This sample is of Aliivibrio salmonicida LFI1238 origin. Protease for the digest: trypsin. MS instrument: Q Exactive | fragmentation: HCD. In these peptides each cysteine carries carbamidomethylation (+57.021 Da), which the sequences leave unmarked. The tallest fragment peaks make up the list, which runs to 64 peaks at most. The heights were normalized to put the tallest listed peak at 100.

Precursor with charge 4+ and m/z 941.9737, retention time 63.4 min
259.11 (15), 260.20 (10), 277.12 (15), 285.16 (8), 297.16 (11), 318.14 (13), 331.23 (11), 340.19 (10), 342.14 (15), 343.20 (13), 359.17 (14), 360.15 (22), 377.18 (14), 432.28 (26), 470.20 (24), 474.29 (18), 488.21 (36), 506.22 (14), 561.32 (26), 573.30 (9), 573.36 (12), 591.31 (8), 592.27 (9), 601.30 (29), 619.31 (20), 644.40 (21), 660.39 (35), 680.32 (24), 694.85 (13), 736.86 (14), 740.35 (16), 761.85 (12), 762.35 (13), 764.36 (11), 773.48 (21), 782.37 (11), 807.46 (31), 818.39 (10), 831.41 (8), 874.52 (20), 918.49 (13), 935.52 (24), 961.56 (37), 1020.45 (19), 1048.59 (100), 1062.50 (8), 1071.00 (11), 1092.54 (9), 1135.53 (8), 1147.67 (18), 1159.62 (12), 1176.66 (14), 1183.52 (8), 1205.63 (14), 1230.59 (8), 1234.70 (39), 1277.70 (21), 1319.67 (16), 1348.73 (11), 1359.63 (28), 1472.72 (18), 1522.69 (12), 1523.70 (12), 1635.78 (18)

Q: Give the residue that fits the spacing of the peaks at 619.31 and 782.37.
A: They sit 163.06 apart, and that matches tyrosine (Y) (residue mass 163.06).

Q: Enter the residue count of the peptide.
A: 33 residues.

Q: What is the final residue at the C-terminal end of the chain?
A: Lysine, K.

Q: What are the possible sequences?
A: EFTQIYPQAGWVEHDPLEIYATQSSTLVETLAK
ID confidence: 99%

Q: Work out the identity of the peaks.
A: 331.23 -> y3, 432.28 -> y4, 561.32 -> y5, 660.39 -> y6, 773.48 -> y7, 874.52 -> y8, 961.56 -> y9, 1048.59 -> y10, 1277.70 -> y12, 1348.73 -> y13, 277.12 -> b2, 506.22 -> b4, 619.31 -> b5, 782.37 -> b6, 1135.53 -> b10, 1071.00 -> b18²⁺, 1159.62 -> y11-NH3, 259.11 -> b2-H2O, 360.15 -> b3-H2O, 488.21 -> b4-H2O, 601.30 -> b5-H2O, 764.36 -> b6-H2O, 591.31 -> a5, 297.16 -> internal PQA, 340.19 -> internal PLE, 343.20 -> internal TQI, 359.17 -> internal FTQ-H2O, 377.18 -> internal FTQ

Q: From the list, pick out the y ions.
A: y3, y4, y5, y6, y7, y8, y9, y10, y12 and y13.

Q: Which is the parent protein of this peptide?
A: Glycerol kinase (glpK, B6ER09), residues 35 to 67.

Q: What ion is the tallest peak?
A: m/z 1048.59 represents y10, namely the last 10 residues (SSTLVETLAK), charge 1+.

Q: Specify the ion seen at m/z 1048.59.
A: m/z 1048.59 is identified as y10, representing the last 10 residues (SSTLVETLAK), charge 1+.